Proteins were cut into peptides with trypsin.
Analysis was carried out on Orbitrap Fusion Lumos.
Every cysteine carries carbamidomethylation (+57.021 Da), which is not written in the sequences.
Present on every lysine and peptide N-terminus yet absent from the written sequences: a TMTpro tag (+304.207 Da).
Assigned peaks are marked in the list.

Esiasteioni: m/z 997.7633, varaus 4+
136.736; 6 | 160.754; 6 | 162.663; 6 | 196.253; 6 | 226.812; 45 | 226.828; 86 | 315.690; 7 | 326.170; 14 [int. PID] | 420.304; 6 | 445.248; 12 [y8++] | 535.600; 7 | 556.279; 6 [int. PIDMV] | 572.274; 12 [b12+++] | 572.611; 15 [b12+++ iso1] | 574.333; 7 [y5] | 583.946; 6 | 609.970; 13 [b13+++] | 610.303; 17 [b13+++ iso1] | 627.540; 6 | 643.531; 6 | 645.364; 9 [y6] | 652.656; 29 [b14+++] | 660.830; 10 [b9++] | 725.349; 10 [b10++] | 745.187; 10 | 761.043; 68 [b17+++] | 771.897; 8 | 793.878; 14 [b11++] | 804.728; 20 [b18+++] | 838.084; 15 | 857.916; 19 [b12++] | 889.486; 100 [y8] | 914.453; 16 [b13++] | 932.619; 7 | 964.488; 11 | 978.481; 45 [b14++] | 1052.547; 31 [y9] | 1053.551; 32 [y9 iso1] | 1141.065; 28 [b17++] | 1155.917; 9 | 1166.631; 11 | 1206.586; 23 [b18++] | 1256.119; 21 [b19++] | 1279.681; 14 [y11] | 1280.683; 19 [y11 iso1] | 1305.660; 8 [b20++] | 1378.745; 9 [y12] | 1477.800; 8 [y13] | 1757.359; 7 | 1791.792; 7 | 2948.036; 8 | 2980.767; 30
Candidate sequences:
1. RGQDDAIMEEHQIQPIDMVVVNLYPFAQTVAR | good
PTMs: only the fixed ones; Formula: C169[13C]7H280N46[15N]2O53S2; Precursor mass error: -1.7 ppm; Intensity explained: 67%; Backbone bonds with an ion: 15 of 31; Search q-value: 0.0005